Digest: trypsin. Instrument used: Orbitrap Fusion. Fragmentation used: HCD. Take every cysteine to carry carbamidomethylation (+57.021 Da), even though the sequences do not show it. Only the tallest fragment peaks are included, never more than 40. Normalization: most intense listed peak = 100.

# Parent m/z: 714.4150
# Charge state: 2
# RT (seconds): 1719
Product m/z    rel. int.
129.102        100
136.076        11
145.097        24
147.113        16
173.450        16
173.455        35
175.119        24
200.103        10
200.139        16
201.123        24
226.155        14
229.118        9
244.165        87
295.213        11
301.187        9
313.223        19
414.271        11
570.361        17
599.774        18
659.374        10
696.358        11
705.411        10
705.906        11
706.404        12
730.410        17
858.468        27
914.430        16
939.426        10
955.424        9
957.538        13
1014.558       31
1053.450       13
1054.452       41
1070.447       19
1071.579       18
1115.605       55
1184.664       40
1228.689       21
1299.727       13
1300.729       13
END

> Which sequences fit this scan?
1) KAITGVQATSNLPK	confident

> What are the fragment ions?
ion	m/z
y1	147.11
y2	244.17
y6	659.37
y7	730.41
y8	858.47
y10	1014.56
y11	1115.61
y12	1228.69
y13	1299.73
b2	200.14
b3	313.22
b4	414.27
b6	570.36
b10	957.54
b11	1071.58
b12	1184.66
y1-H2O	129.10
y2-H2O	226.16
b3-H2O	295.21
parent-H2O²⁺	705.41
parent-NH3²⁺	705.91
internal QA	200.10
parent-NH3²⁺+i	706.40
y13+i	1300.73

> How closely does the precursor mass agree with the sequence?
Calculated m/z: 714.4145; error: +0.7 ppm.

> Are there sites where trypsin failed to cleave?
1, located after K1.

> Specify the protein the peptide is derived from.
Fibronectin domain-containing lipoprotein (SMUL_0845, A0AA86AM29, Sulfurospirillum multivorans), residues 220 to 233.